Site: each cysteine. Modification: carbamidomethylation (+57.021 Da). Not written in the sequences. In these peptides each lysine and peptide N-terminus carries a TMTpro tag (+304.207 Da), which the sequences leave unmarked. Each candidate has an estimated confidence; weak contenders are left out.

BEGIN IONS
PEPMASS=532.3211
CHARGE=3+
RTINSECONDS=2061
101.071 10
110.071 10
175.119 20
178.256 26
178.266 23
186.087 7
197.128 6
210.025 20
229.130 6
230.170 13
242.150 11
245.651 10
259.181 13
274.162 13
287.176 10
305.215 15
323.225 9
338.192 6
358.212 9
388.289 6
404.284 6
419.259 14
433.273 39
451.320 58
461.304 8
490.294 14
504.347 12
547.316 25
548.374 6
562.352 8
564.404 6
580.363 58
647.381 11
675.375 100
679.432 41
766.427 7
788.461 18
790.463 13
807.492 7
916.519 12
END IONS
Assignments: y1 (451.320), y2 (580.363), y3 (679.432), y4 (807.492), b1 (433.273), b2 (490.294), b3 (547.316), b4 (675.375), b5 (788.461), b6 (916.519), y2-H2O (562.352), y4-NH3 (790.463), a4 (647.381), internal GQ (186.087), internal QL (242.150), imm. Q (101.071), tag ion (305.215)
Likeliest peptide: QGGQLQVEK
Estimated probability: 99%
Theoretical neutral mass: 1593.9336 Da
Mass error: +5.0 ppm
Share of listed intensity explained: 63%
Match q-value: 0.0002
Source protein: FYVE and coiled-coil domain-containing protein 1 (Fyco1, Q8VDC1)
Measured neutral mass: 1593.941 Da

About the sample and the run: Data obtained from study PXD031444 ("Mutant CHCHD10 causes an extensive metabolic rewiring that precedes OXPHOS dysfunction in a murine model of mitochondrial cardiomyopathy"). The sample is from Mus musculus. Recorded for this sample: material: heart. Cleaved with trypsin. The fragmentation method was HCD, and the measurements were made on Orbitrap Fusion Lumos.